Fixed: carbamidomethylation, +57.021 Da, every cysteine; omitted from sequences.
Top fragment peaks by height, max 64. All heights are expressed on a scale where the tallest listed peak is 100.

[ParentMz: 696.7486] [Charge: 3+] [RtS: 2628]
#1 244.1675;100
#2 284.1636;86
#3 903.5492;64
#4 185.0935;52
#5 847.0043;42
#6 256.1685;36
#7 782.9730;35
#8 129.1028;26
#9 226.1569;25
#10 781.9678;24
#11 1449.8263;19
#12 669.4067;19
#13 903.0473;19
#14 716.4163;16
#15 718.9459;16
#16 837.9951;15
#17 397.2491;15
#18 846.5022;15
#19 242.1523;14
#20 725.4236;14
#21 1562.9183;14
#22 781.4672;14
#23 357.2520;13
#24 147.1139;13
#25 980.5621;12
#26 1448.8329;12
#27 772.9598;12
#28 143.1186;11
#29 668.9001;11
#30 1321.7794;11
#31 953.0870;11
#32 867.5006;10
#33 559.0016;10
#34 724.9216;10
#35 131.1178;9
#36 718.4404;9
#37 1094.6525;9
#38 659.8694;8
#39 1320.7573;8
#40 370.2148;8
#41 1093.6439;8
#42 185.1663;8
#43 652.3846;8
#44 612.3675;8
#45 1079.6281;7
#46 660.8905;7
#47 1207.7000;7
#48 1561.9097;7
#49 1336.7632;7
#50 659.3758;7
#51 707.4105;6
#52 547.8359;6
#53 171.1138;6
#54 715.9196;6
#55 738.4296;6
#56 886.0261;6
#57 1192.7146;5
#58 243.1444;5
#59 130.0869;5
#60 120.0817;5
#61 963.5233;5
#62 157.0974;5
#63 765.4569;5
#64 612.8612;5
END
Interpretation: (ac)-AAVLQQVLERPELNKLPK
Probability: 99%
Elemental formula: C94H162N26O27; Calculated mass: 2087.2103 Da; Error: +6.6 ppm; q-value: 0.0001; Organism: Mus musculus; Measured neutral mass: 2087.224 Da; Residues whose order the peaks leave open: A1-A2, R10-K15
Peaks accounted for: 147.1139 -> y_1, 244.1675 -> y_2, 357.2520 -> y_3, 547.8359 -> y_9^2, 612.3675 -> y_10^2, 668.9001 -> y_11^2, 718.4404 -> y_12^2, 846.5022 -> y_14^2, 903.0473 -> y_15^2, 185.0935 -> b_2, 284.1636 -> b_3, 397.2491 -> b_4, 129.1028 -> y_1-H2O, 130.0869 -> y_1-NH3, 226.1569 -> y_2-H2O, 837.9951 -> y_14-NH3^2, 157.0974 -> a_2, 256.1685 -> a_3, 143.1186 -> internal AV-CO, 171.1138 -> internal AV, 242.1523 -> internal LQ

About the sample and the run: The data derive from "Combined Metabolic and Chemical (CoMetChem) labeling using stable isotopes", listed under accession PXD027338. The sample is from Mus musculus. Experimental condition: strain: RAW 264.7; material: histones from macrophage cell nuclei; extract: acid extraction, chemical acetylation with 13C4,D6-acetic anhydride, tryptic digest; method: nano-LC-MS/MS, Orbitrap, DDA with inclusion list. Protein digestion was performed with trypsin. The peptide ions were fragmented by HCD.